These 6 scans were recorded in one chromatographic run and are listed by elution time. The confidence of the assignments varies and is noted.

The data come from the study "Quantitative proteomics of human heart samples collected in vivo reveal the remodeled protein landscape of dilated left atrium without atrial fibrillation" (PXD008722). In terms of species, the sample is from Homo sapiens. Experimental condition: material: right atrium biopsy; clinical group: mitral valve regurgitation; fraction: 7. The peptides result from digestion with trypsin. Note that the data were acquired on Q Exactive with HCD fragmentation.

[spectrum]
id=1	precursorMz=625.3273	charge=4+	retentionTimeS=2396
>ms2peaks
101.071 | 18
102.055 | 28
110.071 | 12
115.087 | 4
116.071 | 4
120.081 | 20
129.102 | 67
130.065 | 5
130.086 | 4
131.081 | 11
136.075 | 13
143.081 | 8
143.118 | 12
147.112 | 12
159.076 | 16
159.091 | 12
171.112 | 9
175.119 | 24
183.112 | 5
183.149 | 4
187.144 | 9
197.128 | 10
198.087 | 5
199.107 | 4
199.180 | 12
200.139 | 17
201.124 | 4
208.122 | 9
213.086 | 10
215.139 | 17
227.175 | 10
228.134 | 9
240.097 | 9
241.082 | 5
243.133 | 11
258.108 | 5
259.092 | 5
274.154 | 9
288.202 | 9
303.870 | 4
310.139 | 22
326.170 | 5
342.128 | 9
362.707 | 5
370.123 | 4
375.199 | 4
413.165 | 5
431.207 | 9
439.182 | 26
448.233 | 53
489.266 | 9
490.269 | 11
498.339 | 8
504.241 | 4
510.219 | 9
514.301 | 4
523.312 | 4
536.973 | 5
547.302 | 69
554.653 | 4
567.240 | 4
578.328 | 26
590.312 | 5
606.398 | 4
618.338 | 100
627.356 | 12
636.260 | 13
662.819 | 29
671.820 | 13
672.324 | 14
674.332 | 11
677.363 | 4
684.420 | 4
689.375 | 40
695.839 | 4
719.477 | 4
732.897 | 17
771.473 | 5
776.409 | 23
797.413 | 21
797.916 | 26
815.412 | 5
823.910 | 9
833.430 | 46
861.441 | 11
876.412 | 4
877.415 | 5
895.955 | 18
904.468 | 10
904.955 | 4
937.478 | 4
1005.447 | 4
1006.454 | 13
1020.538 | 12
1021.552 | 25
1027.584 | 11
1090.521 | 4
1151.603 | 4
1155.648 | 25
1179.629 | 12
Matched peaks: 101.071 imm. Q, 102.055 imm. E, 115.087 int AA-CO, 129.102 b2^2, 131.081 int SA-CO, 143.081 int AA, 143.118 int AV-CO, 159.076 int SA, 159.091 imm. W, 171.112 int AV, 175.119 y1, 187.144 int TL-CO, 197.128 int TL-H2O, 213.086 int PD, 215.139 int TL, 240.097 int EQ-H2O, 243.133 int LE, 258.108 int EQ, 274.154 y4^2, 288.202 y2, 310.139 int PPD, 342.128 int PDE, 413.165 int PDEA, 431.207 y3-NH3, 439.182 int PPDE, 448.233 y3, 498.339 b4, 510.219 int PPDEA, 514.301 b8^2, 547.302 y4, 567.240 int PPDEAG, 578.328 b9^2, 618.338 y5, 662.819 y13-H2O^2, 671.820 y13^2, 672.324 y13^2 13C, 684.420 b5, 689.375 y6, 732.897 b12^2, 776.409 y7, 797.413 b13^2, 797.916 b13^2 13C, 815.412 y8-H2O, 833.430 y8, 861.441 b15^2, 895.955 b16-H2O^2, 904.468 y9, 904.955 b16^2, 1027.584 b8, 1155.648 b9
Match: KKQIWTLEQPPDEAGSAAVC[Carbamidomethyl]LR at M+1
Assignment confidence: 99%
Not ruled out: none in contention

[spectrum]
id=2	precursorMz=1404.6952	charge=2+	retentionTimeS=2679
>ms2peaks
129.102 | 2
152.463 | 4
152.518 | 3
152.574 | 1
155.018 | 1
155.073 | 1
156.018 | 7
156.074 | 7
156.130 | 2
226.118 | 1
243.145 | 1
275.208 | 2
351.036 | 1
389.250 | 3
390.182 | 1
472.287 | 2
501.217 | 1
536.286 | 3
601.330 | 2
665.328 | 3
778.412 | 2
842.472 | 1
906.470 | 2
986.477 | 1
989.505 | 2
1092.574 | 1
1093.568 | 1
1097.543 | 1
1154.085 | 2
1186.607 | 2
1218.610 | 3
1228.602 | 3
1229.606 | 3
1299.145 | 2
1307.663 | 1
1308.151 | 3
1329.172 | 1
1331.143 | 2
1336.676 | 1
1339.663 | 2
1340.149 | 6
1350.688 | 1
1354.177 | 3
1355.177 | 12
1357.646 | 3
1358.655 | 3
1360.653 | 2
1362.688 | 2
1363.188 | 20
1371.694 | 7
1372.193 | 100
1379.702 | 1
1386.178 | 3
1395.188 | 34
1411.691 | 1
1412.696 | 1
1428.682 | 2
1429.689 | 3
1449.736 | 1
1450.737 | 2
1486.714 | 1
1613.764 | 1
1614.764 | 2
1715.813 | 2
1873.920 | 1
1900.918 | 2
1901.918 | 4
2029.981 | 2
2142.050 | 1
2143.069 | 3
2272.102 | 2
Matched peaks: 129.102 y1-H2O, 275.208 y2, 389.250 y3, 390.182 int M[Oxidation]NK, 472.287 y4-CH4SO, 501.217 b4, 536.286 y4, 601.330 y5-CH4SO, 665.328 y5, 778.412 y6, 842.472 y7-CH4SO, 906.470 y7, 986.477 b8, 1092.574 y9, 1093.568 y9 13C, 1228.602 b10, 1229.606 b10 13C, 1357.646 b11, 1358.655 b11 13C, 1371.694 precursor-CH4SO^2, 1372.193 precursor-CH4SO^2 13C, 1395.188 precursor-NH3^2, 1428.682 b12, 1429.689 b12 13C, 1449.736 y14, 1450.737 y14 13C, 1613.764 b15, 1614.764 b15 13C, 1900.918 b18, 1901.918 b18 13C, 2142.050 b20, 2143.069 b20 13C
Match: ELEEISERLEEAGGATSVQIEM[Oxidation]NKK at M+2
Assignment confidence: 65%
Not ruled out: ELEEISERLEEAGGATSVQ[Deamidated]IEM[Oxidation]NKK at M+1 (35%)
Either deamidation, or the instrument picked a heavier isotope.

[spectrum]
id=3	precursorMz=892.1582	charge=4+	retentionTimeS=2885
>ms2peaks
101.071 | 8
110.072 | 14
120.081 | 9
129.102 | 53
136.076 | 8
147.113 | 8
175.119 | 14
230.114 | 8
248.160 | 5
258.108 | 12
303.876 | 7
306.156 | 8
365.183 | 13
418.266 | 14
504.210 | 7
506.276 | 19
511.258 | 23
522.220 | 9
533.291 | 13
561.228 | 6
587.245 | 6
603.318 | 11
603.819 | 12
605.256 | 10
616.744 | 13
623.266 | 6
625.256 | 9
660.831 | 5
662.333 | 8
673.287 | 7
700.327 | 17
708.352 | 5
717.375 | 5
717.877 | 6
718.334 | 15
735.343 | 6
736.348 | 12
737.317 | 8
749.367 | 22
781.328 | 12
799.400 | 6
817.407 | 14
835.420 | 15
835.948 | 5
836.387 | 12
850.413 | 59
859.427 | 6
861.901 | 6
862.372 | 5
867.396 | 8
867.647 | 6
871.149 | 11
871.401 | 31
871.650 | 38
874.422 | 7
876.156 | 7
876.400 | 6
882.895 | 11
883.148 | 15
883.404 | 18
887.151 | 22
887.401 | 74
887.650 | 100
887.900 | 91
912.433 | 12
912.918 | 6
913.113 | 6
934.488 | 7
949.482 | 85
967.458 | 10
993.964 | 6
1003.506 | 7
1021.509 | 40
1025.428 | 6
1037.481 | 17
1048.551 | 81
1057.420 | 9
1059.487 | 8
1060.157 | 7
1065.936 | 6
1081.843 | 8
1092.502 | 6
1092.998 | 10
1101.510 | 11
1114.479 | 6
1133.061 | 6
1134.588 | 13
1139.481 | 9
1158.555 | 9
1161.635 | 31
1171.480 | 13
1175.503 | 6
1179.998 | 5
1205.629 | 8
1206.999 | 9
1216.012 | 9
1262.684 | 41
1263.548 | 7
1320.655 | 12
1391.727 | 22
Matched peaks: 101.071 a1, 110.072 imm. H, 136.076 imm. Y, 175.119 y1, 230.114 a2, 258.108 b2, 306.156 y2, 504.210 int TC[Carbamidomethyl]EI, 506.276 y4, 511.258 y9^2, 561.228 b8^2, 603.318 y11^2, 603.819 y11^2 13C, 616.744 b9-NH3^2, 625.256 b9^2, 660.831 y12^2, 673.287 b10-NH3^2, 717.375 y13^2, 717.877 y13^2 13C, 735.343 y6, 736.348 y6 13C, 737.317 b11-NH3^2, 836.387 y7, 887.151 precursor-H2O^4, 887.401 precursor-NH3^4, 887.650 precursor-NH3^4 13C, 887.900 precursor-NH3^4 13C2, 912.433 y16^2, 993.964 y17^2, 1003.506 y9-H2O, 1021.509 y9, 1037.481 y18^2, 1057.420 b16-NH3^2, 1065.936 b16^2, 1092.502 y19-H2O^2, 1092.998 y19-NH3^2, 1101.510 y19^2, 1134.588 y10, 1171.480 b18-NH3^2, 1179.998 b18^2, 1205.629 y11, 1206.999 b19-NH3^2, 1263.548 b20-NH3^2, 1320.655 y12
Match: QEMM[Oxidation]EYRHQIQSYTC[Carbamidomethyl]EIDALKGTNDSLMR at M+2
Assignment confidence: 50%
Not ruled out: QEM[Oxidation]MEYRHQIQSYTC[Carbamidomethyl]EIDALKGTNDSLMR at M+2 (45%)
The peaks do not settle the modification site.

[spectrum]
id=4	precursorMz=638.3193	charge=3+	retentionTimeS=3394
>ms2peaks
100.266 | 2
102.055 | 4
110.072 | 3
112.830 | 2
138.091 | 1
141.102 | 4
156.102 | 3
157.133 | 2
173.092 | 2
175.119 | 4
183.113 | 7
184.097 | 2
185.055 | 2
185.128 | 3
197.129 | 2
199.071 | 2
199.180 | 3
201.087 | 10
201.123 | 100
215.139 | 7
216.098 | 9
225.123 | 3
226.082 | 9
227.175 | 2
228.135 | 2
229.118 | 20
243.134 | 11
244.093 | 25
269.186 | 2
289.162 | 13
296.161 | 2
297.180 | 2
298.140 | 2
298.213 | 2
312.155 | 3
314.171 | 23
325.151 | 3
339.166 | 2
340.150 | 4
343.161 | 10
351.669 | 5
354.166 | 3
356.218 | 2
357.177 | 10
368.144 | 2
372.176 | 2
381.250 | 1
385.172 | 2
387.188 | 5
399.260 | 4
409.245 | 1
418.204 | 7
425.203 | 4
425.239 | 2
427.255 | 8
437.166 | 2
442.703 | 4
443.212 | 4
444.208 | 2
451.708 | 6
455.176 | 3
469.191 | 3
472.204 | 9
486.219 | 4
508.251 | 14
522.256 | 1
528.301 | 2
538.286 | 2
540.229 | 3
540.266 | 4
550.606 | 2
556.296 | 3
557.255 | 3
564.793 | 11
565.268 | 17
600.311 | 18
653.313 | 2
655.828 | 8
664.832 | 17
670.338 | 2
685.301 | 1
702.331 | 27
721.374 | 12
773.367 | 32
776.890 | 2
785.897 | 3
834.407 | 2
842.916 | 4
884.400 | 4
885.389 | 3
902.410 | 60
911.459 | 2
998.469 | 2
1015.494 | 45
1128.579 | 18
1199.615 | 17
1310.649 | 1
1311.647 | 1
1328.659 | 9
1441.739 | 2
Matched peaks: 102.055 imm. E, 110.072 imm. H, 157.133 int AL-CO, 173.092 int Q[Deamidated]A-CO, 175.119 y1, 185.128 int AL, 199.180 int LI-CO, 201.087 int Q[Deamidated]A, 201.123 a2, 215.139 int EL-CO, 216.098 int NE-CO, 225.123 int EL-H2O, 226.082 int NE-H2O, 227.175 int LI, 228.135 int LN, 229.118 b2, 243.134 int EL, 244.093 int NE, 289.162 y2, 298.213 int ALI, 314.171 int LQ[Deamidated]A, 325.151 b3-H2O, 339.166 int LNE-H2O, 343.161 b3, 351.669 y5^2, 354.166 int ELQ[Deamidated]-H2O, 356.218 int LIE, 357.177 int LNE, 372.176 int ELQ[Deamidated], 387.188 y6^2, 418.204 y3, 427.255 int LQ[Deamidated]AL, 442.703 y7-H2O^2, 443.212 int ELQ[Deamidated]A, 444.208 a4, 451.708 y7^2, 455.176 b4-NH3, 472.204 b4, 486.219 int NELQ[Deamidated], 508.251 y8^2, 564.793 y9^2, 565.268 y4, 600.311 y10^2, 655.828 y11-H2O^2, 664.832 y11^2, 685.301 y5-NH3, 702.331 y5, 721.374 y12^2, 773.367 y6, 776.890 y13-H2O^2, 785.897 y13^2, 834.407 y14-NH3^2, 842.916 y14^2, 884.400 y7-H2O, 885.389 y7-NH3, 902.410 y7, 998.469 y8-NH3, 1015.494 y8, 1128.579 y9, 1199.615 y10, 1310.649 y11-H2O, 1311.647 y11-H2O 13C, 1328.659 y11, 1441.739 y12
Match: DLNELQ[Deamidated]ALIEAHFENR
Assignment confidence: 99%
Not ruled out: none in contention

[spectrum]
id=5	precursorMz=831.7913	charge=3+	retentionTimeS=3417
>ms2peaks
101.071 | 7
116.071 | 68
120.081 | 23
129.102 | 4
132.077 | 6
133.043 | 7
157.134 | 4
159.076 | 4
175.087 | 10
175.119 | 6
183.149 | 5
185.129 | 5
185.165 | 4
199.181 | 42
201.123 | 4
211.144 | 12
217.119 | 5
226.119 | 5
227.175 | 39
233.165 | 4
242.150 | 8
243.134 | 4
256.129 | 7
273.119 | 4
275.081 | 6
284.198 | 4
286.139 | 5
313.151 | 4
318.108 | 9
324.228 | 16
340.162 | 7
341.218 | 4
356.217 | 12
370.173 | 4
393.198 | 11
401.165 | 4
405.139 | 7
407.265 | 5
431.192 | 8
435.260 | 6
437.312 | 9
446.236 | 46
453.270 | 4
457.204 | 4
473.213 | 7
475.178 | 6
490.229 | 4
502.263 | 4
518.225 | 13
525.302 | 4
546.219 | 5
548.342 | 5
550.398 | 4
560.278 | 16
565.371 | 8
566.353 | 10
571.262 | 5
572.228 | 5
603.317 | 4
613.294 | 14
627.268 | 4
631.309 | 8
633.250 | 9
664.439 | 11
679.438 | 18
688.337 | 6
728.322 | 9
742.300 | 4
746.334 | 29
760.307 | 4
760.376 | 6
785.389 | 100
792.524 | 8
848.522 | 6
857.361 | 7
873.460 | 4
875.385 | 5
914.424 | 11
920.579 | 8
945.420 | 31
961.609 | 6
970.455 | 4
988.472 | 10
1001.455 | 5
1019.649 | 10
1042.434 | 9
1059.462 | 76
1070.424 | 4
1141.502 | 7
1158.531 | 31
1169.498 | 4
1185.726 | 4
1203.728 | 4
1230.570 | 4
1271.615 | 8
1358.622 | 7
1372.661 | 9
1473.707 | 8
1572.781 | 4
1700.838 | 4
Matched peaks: 101.071 imm. Q, 133.043 imm. C(cam), 175.119 y1, 183.149 int PL-CO, 199.181 a2, 201.123 int VT, 211.144 int PL, 226.119 int PQ, 227.175 b2, 242.150 int IQ, 243.134 int LE, 275.081 int NC[Carbamidomethyl], 324.228 int PLI, 340.162 int PQN, 341.218 int IQV, 356.217 b3, 393.198 y7^2, 435.260 b4-H2O, 437.312 int PLII, 446.236 y4, 453.270 b4, 473.213 y8^2, 548.342 b5-H2O, 560.278 y5, 565.371 int PLIIQ, 566.353 b5, 664.439 int PLIIQV, 679.438 b6, 688.337 y6, 785.389 y7, 792.524 b7, 920.579 b8, 945.420 y8, 1019.649 b9, 1042.434 y9-NH3, 1059.462 y9, 1141.502 y10-NH3, 1158.531 y10, 1203.728 b11-H2O, 1271.615 y11, 1372.661 y12, 1473.707 y13, 1572.781 y14, 1700.838 y15
Match: LLEPLIIQVTTLVNC[Carbamidomethyl]PQNPSSR at M+1
Assignment confidence: 99%
Not ruled out: none in contention

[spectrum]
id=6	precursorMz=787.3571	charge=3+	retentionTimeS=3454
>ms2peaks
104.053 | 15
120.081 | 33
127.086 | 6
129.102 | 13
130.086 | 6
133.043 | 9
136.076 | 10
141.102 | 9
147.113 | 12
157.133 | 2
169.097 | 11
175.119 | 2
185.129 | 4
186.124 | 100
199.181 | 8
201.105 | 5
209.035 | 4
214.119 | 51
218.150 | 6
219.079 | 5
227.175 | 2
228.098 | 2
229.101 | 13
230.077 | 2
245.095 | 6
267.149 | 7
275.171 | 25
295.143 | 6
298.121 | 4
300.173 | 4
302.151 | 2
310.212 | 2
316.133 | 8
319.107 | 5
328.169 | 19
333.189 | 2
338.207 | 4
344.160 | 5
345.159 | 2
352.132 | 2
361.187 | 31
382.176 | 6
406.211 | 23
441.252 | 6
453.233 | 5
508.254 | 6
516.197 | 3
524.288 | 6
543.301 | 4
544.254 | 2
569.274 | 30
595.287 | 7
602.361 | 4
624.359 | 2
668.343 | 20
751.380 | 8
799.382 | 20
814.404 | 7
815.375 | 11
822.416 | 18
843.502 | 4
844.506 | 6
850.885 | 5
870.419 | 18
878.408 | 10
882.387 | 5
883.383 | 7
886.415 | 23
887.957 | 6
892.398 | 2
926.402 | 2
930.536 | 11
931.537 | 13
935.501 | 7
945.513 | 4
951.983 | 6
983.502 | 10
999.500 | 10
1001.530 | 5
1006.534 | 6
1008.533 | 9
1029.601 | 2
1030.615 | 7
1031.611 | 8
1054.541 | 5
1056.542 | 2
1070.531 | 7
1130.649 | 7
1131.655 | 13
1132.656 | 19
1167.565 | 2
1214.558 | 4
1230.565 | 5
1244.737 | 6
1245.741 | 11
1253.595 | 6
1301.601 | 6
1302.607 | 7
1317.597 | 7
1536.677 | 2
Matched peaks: 104.053 imm. M, 120.081 imm. F, 129.102 y1-H2O, 130.086 y1-NH3, 133.043 imm. C(cam), 136.076 imm. Y, 147.113 y1, 157.133 int AL-CO, 185.129 int AL, 186.124 a2, 201.105 int PM-CO, 214.119 b2, 218.150 y2, 219.079 int MS, 229.101 int PM, 267.149 int FF-CO, 275.171 y3, 295.143 int FF, 298.121 int SPM-H2O, 316.133 int SPM, 319.107 int SC[Carbamidomethyl]A, 333.189 a3, 344.160 b3-NH3, 345.159 int C[Carbamidomethyl]AL, 352.132 int YMG, 361.187 b3, 382.176 int FFS, 406.211 y4, 508.254 b4, 569.274 y5, 595.287 b5, 668.343 y6, 751.380 y7-CH4SO, 815.375 y7, 822.416 y8-CH4SO, 882.387 y16^2, 886.415 y8, 892.398 b8-H2O, 935.501 y9-CH4SO, 999.500 y9, 1006.534 y10-CH4SO, 1070.531 y10, 1230.565 y11, 1253.595 y12-CH4SO, 1317.597 y12
Match: NVFFSPMSMSC[Carbamidomethyl]ALAM[Oxidation]VYMGAK at M+2
Assignment confidence: 35%
Not ruled out: NVFFSPMSM[Oxidation]SC[Carbamidomethyl]ALAMVYMGAK at M+2 (35%); NVFFSPM[Oxidation]SMSC[Carbamidomethyl]ALAMVYMGAK at M+2 (30%)
The peaks do not settle the modification site.